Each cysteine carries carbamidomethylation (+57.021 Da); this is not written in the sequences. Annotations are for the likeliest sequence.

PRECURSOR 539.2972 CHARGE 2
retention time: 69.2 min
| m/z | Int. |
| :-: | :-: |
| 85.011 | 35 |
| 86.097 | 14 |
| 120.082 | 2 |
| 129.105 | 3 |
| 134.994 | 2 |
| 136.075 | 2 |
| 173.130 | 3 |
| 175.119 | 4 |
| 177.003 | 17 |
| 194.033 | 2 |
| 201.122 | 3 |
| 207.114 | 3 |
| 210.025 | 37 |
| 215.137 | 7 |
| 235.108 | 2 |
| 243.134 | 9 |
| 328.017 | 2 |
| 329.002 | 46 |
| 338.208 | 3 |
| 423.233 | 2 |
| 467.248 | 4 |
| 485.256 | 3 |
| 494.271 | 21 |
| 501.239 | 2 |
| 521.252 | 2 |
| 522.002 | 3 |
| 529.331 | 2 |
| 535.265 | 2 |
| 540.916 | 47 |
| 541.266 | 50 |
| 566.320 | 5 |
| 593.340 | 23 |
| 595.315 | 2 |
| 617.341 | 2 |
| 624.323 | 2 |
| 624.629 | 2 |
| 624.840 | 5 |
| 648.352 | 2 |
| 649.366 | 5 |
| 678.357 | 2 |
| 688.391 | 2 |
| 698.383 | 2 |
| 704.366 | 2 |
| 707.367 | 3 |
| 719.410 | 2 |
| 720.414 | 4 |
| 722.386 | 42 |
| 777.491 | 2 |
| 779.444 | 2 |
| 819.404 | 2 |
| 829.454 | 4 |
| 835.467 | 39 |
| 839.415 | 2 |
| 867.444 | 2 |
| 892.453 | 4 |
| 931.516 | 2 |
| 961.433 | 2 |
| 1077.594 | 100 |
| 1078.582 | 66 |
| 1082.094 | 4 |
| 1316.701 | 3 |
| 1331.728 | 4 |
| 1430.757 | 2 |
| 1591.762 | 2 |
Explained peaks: 86.097 -> Imm-L/I; 120.082 -> Imm-F; 175.119 -> y(1); 215.137 -> a(2); 243.134 -> b(2); 338.208 -> b(3)-H2O; 423.233 -> y(3); 467.248 -> b(4)-H2O; 485.256 -> b(4); 494.271 -> y(4); 566.320 -> b(5)-H2O; 593.340 -> y(5); 704.366 -> y(6)-H2O; 722.386 -> y(6); 835.467 -> y(7); 931.516 -> y(8)-NH3; 1077.594 -> precursor
Assignment: EIIEVATFR
Certainty: 99%
Modified residues: none
Formula: C49H80N12O15
Calculated mass: 1076.5866 Da
Intensity explained: 41%
Bond coverage: 6 of 8
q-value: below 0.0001
Measured neutral mass: 1076.580 Da
Stretches of unproven order: E1-I2, T7-F8

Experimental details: Source species: Pseudomonas fluorescens. Cultures grown 24 h in BHI broth, pelleted; whole-cell lysates urea-denatured, cysteines alkylated with iodoacetamide, trypsin digested; nanoLC-MS/MS on TripleTOF 6600 with information-dependent acquisition, ProteinPilot search against UniProt P. fluorescens. The digest was prepared with trypsin. The mass spectrometer was TripleTOF 6600.